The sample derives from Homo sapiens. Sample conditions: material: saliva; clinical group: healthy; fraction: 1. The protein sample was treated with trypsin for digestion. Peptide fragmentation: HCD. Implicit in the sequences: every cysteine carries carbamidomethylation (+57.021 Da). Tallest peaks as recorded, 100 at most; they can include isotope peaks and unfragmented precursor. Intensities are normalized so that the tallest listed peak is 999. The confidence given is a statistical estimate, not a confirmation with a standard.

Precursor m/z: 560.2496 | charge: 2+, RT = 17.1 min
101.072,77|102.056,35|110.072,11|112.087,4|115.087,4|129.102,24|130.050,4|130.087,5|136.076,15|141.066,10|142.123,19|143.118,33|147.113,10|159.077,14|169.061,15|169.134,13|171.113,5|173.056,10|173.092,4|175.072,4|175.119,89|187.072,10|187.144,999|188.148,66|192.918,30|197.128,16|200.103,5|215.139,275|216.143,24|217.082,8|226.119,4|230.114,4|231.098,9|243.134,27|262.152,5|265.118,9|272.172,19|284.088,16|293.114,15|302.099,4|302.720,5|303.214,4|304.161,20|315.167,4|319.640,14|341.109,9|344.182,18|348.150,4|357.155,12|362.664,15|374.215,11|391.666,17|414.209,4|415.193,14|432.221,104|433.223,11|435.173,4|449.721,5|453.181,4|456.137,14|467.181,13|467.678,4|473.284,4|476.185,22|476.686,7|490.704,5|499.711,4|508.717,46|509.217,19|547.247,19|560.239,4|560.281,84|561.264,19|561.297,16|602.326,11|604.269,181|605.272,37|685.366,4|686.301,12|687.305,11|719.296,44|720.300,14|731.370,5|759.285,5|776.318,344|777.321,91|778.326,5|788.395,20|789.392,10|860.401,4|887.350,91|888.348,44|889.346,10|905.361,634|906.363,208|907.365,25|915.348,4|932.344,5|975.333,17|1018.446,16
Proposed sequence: TLEGDGDQER
Certainty: 0.99
Runners-up: -
Modifications: none; Elemental formula: C43H70N14O21; Error: +0.6 ppm; Cleavages seen: 9 of 9; From protein: Protein AHNAK2 (AHNAK2, Q8IVF2); Protein positions: 232-241; Precursor neutral mass: 1118.485 Da; Residues the ladder does not order: none
Identified fragments:
- imm Q, 101.072
- imm E, 102.056
- imm R-NH3, 112.087
- EG-CO internal, 159.077
- EG-H2O internal, 169.061
- GD internal, 173.056
- y1, 175.119
- EG internal, 187.072
- a2, 187.144
- a2+i, 188.148
- b2-H2O, 197.128
- b2, 215.139
- b2+i, 216.143
- LE internal, 243.134
- EGD-H2O internal, 284.088
- EGD internal, 302.099
- y2, 304.161
- b3, 344.182
- y3-H2O, 414.209
- y3-NH3, 415.193
- y3, 432.221
- y3+i, 433.223
- y8^2, 453.181
- y4, 547.247
- y5, 604.269
- y5+i, 605.272
- y6, 719.296
- y6+i, 720.300
- y7-NH3, 759.285
- y7, 776.318
- y7+i, 777.321
- y7+2i, 778.326
- y8-H2O, 887.350
- y8-H2O+i, 888.348
- y8-H2O+2i, 889.346
- y8, 905.361
- y8+i, 906.363
- y8+2i, 907.365
- y9, 1018.446